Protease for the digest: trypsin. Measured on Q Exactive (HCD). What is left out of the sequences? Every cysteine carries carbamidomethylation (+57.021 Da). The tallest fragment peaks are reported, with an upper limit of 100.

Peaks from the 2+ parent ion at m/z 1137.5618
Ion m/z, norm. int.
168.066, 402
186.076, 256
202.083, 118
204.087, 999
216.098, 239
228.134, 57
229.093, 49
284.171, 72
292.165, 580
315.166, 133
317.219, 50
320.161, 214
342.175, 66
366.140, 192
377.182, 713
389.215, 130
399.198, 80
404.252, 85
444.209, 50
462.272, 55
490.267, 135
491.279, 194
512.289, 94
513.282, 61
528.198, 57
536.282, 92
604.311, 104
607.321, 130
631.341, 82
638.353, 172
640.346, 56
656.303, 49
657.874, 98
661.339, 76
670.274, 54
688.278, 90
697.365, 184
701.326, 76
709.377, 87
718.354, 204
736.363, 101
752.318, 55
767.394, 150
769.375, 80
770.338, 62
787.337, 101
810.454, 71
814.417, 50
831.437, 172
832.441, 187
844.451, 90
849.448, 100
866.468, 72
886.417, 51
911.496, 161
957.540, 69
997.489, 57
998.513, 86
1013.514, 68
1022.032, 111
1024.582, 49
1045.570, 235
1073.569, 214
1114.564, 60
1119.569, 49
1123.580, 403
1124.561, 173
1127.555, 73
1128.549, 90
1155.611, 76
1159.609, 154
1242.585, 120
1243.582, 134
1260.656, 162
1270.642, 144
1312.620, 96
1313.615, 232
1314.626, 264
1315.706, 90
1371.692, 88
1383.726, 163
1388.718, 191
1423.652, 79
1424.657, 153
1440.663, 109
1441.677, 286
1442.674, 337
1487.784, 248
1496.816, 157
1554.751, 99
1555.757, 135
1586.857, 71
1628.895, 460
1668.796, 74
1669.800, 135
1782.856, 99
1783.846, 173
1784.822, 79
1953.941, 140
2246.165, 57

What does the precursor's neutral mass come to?
M = (m/z − 1.00728) × 2 = 2273.109 Da.

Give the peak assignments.
b2 (202.083), b3 (315.166), y4 (389.215), b4 (444.209), y5 (536.282), y6 (607.321), b6-H2O (670.274), b6 (688.278), y7-H2O (718.354), y7 (736.363), y8-H2O (831.437), y8 (849.448), b8 (886.417), y10 (1045.570), precursor-H2O²⁺ (1128.549), y11 (1159.609), y12 (1260.656), y13-NH3 (1371.692), y13 (1388.718), y14 (1487.784), y15 (1586.857)

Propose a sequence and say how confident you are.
{"SNLEDQ(+0.98)VVQTNPVLEAFGNAK": "very strong, 98%"}

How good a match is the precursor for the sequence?
Since the calculated m/z is 1137.5661, the error works out to -3.7 ppm.

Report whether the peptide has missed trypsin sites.
Missed sites: 0.

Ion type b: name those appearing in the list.
b2, b3, b4, b6 and b8.

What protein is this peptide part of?
Myosin heavy chain, muscle (PSYICH_LOCUS1747, A0A9P0CBR1), residues 213 to 233.